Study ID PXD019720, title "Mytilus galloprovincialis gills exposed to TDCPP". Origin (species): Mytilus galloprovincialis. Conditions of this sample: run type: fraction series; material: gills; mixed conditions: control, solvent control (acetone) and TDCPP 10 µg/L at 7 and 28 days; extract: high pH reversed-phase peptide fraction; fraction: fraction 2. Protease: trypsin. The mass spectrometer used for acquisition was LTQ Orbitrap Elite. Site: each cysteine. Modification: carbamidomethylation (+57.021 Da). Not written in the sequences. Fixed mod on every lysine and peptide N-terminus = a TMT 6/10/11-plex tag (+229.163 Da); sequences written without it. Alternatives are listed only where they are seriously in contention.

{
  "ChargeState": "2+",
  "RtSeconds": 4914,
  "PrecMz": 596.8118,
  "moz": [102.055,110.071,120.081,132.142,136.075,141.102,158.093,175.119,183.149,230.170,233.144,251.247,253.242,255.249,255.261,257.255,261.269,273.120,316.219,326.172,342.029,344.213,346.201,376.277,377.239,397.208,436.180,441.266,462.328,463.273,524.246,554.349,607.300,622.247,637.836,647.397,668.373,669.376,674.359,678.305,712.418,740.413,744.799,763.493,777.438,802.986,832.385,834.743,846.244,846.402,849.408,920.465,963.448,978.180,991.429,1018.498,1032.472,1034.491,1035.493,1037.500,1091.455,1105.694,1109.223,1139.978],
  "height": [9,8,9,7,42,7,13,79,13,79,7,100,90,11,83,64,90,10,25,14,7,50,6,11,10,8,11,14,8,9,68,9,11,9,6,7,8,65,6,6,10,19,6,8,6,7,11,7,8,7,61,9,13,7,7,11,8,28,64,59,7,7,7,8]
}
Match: NPIDAYDR
Match confidence: confident, 99%
Molecular formula: C49[13C]4H82N13[15N]O17; Calculated monoisotopic mass: 1191.6087 Da; Precursor error: +0.3 ppm; Intensity explained: 41%; Bonds covered: 6 of 7; Species: Mytilus galloprovincialis
Annotation:
  175.119 y1
  524.246 y4
  849.408 y7
  344.213 b1
  441.266 b2
  554.349 b3
  669.376 b4
  740.413 b5
  1018.498 b7
  158.093 y1-NH3
  273.120 y2-NH3
  436.180 y3-NH3
  622.247 y5-NH3
  832.385 y7-NH3
  316.219 a1
  712.418 a5
  326.172 internal PID
  397.208 internal PIDA
  136.075 Y immonium
  230.170 intact tag